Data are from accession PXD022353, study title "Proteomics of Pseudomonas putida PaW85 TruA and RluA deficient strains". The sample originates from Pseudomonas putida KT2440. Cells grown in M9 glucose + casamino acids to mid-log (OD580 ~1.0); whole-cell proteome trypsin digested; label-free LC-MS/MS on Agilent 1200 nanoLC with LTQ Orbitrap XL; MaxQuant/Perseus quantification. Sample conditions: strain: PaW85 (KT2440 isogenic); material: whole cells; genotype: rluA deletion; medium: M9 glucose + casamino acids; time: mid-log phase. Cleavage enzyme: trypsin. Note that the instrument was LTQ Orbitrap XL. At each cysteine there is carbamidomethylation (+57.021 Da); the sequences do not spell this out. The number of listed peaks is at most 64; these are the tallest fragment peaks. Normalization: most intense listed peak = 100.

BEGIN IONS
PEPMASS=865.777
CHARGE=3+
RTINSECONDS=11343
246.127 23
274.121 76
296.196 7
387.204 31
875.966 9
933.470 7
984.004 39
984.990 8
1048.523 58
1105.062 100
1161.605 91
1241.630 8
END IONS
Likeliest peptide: ICILETDVLRPELTAQYQGYGR (90%)
Molecular formula: C114H183N31O36S; Theoretical neutral mass: 2594.3163 Da; Explained intensity: 97%; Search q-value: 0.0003; Protein match: Glutamine amidotransferase, class I (PP_1842, Q88LT5); Taxon: Pseudomonas putida; Neutral mass: 2594.309 Da
Interpreted peaks:
m/z 246.127: a2
m/z 274.121: b2
m/z 387.204: b3
m/z 875.966: y15++
m/z 933.470: y16++
m/z 984.004: y17++
m/z 1048.523: y18++
m/z 1105.062: y19++
m/z 1161.605: y20++
m/z 1241.630: y21++